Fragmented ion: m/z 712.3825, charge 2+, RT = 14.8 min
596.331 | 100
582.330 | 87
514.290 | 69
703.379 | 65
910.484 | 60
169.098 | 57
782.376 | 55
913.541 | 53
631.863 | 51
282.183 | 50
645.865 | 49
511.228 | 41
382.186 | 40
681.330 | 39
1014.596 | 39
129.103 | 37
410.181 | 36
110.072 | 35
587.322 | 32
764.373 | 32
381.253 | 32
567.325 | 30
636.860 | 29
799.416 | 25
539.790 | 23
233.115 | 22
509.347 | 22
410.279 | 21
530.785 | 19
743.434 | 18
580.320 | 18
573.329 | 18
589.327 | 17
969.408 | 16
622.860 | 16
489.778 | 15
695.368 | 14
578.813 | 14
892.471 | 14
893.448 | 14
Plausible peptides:
  TGNHTGLTKPAIVD	99%
PTMs: none; Formula: C61H102N18O21; Calculated mass: 1422.7467 Da; Bond coverage: 8 of 13; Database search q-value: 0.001; Neutral mass: 1422.750 Da; Order taken from the database: T1-H4, G6-L7, P10-A11
Matched peaks:
110.07 → imm H
169.10 → internal PA
233.12 → y_2
282.18 → internal PAI
381.25 → internal PAIV
382.19 → a_4
410.18 → b_4
410.28 → internal KPAI
511.23 → b_5
514.29 → y_5
530.79 → b_11-H2O++
539.79 → b_11++
567.33 → y_11-H2O++
587.32 → b_12-H2O++
596.33 → b_12++
636.86 → b_13-H2O++
645.87 → b_13++
681.33 → b_7
703.38 → prec-H2O++
743.43 → y_7
764.37 → b_8-H2O
782.38 → b_8
892.47 → b_9-H2O
893.45 → b_9-NH3
910.48 → b_9
913.54 → y_9
1014.60 → y_10

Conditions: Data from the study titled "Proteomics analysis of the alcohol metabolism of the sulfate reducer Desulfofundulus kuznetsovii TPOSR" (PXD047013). Species: Desulfofundulus sp. TPOSR. Sample details: strain: TPOSR (DSM 110707); genome: GCF_011393055.1; material: cells; treatment: methanol (20 mM) as electron donor; time: mid-exponential phase. Proteolysis was carried out with trypsin. MS2 spectra: HCD, acquired on Orbitrap Exploris 480.